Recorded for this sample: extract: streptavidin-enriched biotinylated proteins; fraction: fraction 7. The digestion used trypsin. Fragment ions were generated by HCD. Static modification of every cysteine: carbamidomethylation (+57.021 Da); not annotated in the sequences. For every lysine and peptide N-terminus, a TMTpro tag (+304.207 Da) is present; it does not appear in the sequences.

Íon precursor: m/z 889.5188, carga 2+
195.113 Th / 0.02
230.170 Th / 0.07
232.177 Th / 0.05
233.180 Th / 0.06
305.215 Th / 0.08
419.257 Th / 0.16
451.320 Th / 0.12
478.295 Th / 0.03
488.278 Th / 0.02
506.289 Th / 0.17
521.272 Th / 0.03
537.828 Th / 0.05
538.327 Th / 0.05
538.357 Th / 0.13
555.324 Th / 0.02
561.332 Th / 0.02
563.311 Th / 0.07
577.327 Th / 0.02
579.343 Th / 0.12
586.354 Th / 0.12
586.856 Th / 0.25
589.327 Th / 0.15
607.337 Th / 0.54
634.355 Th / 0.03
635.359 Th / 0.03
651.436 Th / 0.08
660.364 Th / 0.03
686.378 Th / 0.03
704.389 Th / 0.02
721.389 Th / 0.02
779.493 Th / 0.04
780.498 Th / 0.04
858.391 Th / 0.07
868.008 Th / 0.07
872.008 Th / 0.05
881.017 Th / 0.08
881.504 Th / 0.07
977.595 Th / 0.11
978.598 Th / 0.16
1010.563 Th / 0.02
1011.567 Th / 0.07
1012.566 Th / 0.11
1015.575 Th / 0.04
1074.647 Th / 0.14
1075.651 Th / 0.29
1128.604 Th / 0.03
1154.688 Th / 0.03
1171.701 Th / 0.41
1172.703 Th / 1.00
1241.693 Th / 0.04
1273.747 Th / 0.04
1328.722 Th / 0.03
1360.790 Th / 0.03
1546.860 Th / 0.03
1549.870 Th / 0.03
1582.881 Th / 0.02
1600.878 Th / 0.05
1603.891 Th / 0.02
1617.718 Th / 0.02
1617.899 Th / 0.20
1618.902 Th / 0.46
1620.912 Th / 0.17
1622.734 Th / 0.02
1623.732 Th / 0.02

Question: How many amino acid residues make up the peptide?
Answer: Residues: 11.

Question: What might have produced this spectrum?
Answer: NSTPPPTQLSK (confident, 99%)

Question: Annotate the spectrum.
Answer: 305.22 is cleaved tag, 419.26 is b1, 451.32 is y1, 478.30 is a2, 488.28 is b2-H2O, 506.29 is b2, 521.27 is internal PPPTQ, 537.83 is y7++, 538.33 is y7++ iso1, 538.36 is y2, 579.34 is a3, 586.35 is y8++, 589.33 is b3-H2O, 607.34 is b3, 634.36 is internal PPPTQL, 651.44 is y3, 686.38 is b4-H2O, 704.39 is b4, 779.49 is y4, 780.50 is y4 iso1, 977.60 is y6, 1074.65 is y7, 1171.70 is y8